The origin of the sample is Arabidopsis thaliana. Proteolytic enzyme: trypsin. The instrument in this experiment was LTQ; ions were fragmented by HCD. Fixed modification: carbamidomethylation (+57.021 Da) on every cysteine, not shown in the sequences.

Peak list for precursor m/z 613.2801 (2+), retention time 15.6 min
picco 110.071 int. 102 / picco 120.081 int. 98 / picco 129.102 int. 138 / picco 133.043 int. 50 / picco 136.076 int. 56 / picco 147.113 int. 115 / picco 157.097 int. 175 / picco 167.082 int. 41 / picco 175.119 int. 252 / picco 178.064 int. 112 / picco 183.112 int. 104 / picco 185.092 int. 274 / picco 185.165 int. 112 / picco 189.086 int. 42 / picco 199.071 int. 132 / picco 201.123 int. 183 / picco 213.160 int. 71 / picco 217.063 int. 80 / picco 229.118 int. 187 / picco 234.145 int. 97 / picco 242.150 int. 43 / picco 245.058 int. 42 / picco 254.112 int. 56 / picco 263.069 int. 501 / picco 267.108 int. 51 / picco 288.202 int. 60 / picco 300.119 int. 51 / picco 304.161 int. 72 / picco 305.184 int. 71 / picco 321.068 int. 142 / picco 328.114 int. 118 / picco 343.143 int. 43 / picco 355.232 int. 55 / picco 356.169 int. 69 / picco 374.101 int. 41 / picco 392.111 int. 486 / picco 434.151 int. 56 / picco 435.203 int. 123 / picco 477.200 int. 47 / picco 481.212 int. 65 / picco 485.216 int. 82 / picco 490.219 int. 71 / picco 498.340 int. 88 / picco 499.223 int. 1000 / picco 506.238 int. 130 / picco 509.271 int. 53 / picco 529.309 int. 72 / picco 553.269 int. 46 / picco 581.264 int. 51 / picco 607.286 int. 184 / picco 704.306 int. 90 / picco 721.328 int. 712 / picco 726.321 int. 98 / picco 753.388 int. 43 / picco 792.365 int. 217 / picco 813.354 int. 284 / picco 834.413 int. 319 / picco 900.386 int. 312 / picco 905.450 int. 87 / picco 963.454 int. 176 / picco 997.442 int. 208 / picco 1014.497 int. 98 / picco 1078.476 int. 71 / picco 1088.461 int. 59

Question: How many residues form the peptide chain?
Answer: Peptide length = 12 residues.

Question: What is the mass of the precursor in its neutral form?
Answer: 1224.546 Da = 2 × (m/z − 1.00728).

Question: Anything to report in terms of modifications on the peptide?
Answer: None.

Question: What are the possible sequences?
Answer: LDPSSGCGFASK - firm

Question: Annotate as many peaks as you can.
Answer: 147.11 y1 | 234.15 y2 | 305.18 y3 | 509.27 y5 | 726.32 y7 | 813.35 y8 | 900.39 y9 | 997.44 y10 | 499.22 y10^2 | 229.12 b2 | 129.10 y1-18 | 490.22 y10-18^2 | 201.12 a2 | 300.12 DPS internal | 120.08 F immonium | 133.04 C(cam) immonium

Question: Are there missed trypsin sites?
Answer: Missed cleavages: none.

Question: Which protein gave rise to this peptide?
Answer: Probable xyloglucan endotransglucosylase/hydrolase protein 7 (XTH7, Q8LER3), residues 60 to 71; the same sequence is also encoded elsewhere (other genes: 2).

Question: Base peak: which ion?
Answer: m/z 499.223 is identified as y10^2, representing the last 10 residues (PSSGCGFASK), charge 2+.

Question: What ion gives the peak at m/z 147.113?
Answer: The ion observed at m/z 147.113 is y1. It represents the last residue (K), charge 1+.